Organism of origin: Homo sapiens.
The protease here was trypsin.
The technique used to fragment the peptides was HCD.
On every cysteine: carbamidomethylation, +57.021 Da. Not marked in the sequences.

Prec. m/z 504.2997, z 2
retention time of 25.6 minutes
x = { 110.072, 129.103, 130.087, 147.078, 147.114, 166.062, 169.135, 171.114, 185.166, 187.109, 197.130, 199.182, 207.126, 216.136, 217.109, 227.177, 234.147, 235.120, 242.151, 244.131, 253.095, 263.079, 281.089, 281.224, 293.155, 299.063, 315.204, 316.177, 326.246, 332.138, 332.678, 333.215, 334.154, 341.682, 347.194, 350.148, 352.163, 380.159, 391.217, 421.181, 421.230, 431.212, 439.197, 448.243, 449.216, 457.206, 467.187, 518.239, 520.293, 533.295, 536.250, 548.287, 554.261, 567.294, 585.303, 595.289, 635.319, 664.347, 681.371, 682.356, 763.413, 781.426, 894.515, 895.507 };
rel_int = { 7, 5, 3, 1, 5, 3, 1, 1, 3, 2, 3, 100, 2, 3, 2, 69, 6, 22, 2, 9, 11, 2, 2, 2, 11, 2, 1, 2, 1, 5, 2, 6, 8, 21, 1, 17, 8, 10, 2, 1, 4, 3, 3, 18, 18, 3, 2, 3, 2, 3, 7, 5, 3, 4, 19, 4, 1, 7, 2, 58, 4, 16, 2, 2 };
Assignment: IIVPHN(+0.98)VSK
ID confidence: 0.99
Chemical formula: C46H78N12O13
Monoisotopic mass: 1006.5811 Da
Backbone bonds with an ion: 8 of 8
Neutral mass: 1006.585 Da
Peak assignments: 110.072 (imm. H), 129.103 (y1-H2O), 130.087 (y1-NH3), 147.114 (y1), 169.135 (int. VP-CO), 187.109 (int. VS), 197.130 (int. VP), 199.182 (a2), 207.126 (int. PH-CO), 216.136 (y2-H2O), 227.177 (b2), 234.147 (y2), 235.120 (int. PH), 253.095 (int. HN(+0.98)), 293.155 (y5++), 315.204 (y3-H2O), 326.246 (b3), 332.678 (y6-H2O++), 333.215 (y3), 341.682 (y6++), 350.148 (int. PHN(+0.98)), 352.163 (int. HN(+0.98)V), 391.217 (y7++), 431.212 (y4-NH3), 439.197 (int. HN(+0.98)VS), 448.243 (y4), 449.216 (int. VPHN(+0.98)), 536.250 (int. PHN(+0.98)VS), 567.294 (y5-H2O), 585.303 (y5), 664.347 (y6-H2O), 682.356 (y6), 763.413 (y7-H2O), 781.426 (y7), 894.515 (y8)